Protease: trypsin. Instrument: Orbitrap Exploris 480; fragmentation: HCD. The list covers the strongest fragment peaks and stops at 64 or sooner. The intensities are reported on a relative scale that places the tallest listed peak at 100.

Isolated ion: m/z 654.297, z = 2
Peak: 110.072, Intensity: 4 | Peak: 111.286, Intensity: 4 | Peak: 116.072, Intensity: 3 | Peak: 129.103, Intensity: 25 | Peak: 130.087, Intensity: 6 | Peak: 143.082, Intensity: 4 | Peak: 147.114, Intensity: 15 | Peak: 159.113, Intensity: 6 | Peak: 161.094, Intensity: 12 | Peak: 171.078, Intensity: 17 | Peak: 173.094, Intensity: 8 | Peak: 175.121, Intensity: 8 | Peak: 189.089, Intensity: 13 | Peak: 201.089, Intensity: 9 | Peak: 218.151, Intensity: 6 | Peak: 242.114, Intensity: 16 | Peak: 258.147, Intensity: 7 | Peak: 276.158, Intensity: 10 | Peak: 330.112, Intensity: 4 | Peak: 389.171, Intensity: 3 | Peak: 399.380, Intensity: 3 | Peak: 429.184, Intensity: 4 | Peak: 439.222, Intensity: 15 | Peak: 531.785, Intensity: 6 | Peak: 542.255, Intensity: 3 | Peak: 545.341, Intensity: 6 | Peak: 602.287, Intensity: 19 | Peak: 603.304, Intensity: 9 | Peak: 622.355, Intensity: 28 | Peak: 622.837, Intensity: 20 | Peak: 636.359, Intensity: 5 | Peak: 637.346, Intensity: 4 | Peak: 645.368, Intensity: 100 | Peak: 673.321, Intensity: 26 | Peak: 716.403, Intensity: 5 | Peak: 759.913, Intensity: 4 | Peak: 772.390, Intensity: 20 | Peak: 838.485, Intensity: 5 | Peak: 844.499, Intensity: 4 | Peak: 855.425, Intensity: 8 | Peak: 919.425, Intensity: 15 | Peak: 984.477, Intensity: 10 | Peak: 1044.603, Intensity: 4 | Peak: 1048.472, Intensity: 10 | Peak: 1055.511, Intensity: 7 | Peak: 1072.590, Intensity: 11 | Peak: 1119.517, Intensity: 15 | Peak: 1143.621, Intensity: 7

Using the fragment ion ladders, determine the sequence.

The precursor ion at m/z 654.297 carries charge 2+, so its neutral mass is 1306.579 Da.

y ladder, read from the C-terminal end, beginning with water plus a proton (19.018):
y1 147.114: +128.096 = K
y2 276.158: +129.044 = E
y3 439.222: +163.064 = Y
y4 602.287: +163.065 = Y
y5 673.321: +71.034 = A
y6 772.390: +99.069 = V
y7 919.425: +147.035 = M(+15.99)
y8 1048.472: +129.047 = E
y9 1119.517: +71.045 = A
Subtract the last y ion from the whole peptide (MH+): 188.07 = possibly G + M, or S + T

Stepping through the b ions from the N-terminus, beginning from a proton (1.007):
b2 189.089: +188.082 = possibly G + M, or S + T
b4 389.171: +200.082 = possibly A + E

Putting the steps together: [gap 188.082]AEM[Oxidation]VAYYEK. This is not a full sequence.

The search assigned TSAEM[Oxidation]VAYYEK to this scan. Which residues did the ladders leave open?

TS weighs 188.080, for the gap of 188.082.
Total: 1306.575 Da calculated, 1306.579 Da from the precursor.

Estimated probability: 0.99
Peak assignments:
| m/z | ion |
|---|---|
| 147.11 | y(1) |
| 276.16 | y(2) |
| 439.22 | y(3) |
| 602.29 | y(4) |
| 673.32 | y(5) |
| 772.39 | y(6) |
| 919.43 | y(7) |
| 1048.47 | y(8) |
| 1119.52 | y(9) |
| 189.09 | b(2) |
| 389.17 | b(4) |
| 129.10 | y(1)-H2O |
| 130.09 | y(1)-NH3 |
| 258.15 | y(2)-H2O |
| 855.43 | y(7)-CH4SO |
| 984.48 | y(8)-CH4SO |
| 1055.51 | y(9)-CH4SO |
| 171.08 | b(2)-H2O |
| 242.11 | b(3)-H2O |
| 161.09 | a(2) |